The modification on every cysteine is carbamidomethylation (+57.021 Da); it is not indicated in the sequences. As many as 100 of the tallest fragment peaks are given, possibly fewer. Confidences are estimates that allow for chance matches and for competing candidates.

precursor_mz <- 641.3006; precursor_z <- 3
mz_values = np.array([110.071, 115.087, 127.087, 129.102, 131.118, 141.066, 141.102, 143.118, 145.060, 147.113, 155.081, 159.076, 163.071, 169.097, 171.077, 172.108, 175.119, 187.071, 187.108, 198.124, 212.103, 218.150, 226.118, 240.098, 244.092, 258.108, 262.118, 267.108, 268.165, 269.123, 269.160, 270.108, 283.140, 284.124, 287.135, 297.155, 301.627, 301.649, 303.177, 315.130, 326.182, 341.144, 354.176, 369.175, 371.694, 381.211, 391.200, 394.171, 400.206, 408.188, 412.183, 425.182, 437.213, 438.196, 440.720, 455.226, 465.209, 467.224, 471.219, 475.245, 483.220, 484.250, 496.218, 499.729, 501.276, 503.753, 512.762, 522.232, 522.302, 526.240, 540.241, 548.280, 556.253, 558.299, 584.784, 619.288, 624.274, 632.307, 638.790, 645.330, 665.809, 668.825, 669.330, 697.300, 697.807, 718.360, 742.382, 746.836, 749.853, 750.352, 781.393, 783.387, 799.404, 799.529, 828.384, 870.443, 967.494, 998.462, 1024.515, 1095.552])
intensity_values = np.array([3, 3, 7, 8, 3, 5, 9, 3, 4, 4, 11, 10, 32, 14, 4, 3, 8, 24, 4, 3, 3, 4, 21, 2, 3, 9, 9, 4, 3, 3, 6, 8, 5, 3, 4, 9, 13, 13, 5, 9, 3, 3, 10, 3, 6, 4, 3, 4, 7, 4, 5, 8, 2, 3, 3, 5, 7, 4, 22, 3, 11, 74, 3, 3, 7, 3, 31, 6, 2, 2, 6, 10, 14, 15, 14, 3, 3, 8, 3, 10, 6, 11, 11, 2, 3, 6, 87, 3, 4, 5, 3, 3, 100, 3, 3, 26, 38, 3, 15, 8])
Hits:
1) GEPGEPGQKGDAGSPGPQGLS [highly likely, 95%]
Chemical formula: C79H124N24O32
Precursor error: -0.7 ppm
Cleavages seen: 10 of 20
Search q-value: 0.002
Precursor neutral mass: 1920.880 Da
Fragment assignments: [(501.276, "y5"), (558.299, "y6 +G"), (742.382, "y8 +SP"), (799.404, "y9 +G"), (870.443, "y10 +A"), (187.071, "b2 +GE"), (284.124, "b3 +P"), (341.144, "b4 +G"), (624.274, "b7 +EPG"), (440.720, "b9++ +QK"), (484.250, "y5-NH3"), (781.393, "y9-H2O"), (669.330, "y15-H2O++"), (718.360, "y16-NH3++"), (159.076, "a2")]

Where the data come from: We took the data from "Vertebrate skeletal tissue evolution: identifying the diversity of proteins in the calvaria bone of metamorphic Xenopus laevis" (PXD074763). The analysed material came from Xenopus laevis. The sample: material: calvaria bone (frontoparietal); time: stage NF60 (metamorphic tadpole). Proteolysis: trypsin. Peptides were fragmented with HCD and the spectra were recorded on Q Exactive HF-X.